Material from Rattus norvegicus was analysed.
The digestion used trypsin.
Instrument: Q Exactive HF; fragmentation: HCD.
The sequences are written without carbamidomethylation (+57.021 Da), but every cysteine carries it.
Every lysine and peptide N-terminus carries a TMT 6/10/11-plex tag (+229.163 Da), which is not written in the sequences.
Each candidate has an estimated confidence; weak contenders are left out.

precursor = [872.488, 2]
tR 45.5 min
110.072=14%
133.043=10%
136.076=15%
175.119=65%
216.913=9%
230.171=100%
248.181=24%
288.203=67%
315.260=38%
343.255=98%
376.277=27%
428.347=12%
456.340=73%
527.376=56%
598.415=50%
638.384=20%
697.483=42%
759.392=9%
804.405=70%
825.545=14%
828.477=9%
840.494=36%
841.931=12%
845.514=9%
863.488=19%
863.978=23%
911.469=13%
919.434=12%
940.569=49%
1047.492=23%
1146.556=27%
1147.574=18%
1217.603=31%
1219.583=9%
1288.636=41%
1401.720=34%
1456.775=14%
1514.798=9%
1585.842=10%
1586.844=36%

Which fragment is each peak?
175.119 -> y1 +R, 288.203 -> y2 +I, 804.405 -> y6, 919.434 -> y7 +D, 1047.492 -> y8 +Q, 1146.556 -> y9 +V, 1217.603 -> y10 +A, 1288.636 -> y11 +A, 1401.720 -> y12 +L, 343.255 -> b1 +L, 456.340 -> b2 +L, 527.376 -> b3 +A, 598.415 -> b4 +A, 697.483 -> b5 +V, 825.545 -> b6 +Q, 940.569 -> b7 +D, 1456.775 -> b11, 315.260 -> a1, 428.347 -> a2, 863.488 -> precursor-H2O^2, 863.978 -> precursor-NH3^2, 133.043 -> immonium C(cam), 230.171 -> cleaved tag

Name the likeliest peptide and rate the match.
1. LLAAVQDQCVEIR (almost certain)

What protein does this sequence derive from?
NBAS subunit of NRZ tethering complex (Nbas, F1M0U5), residues 134 to 146.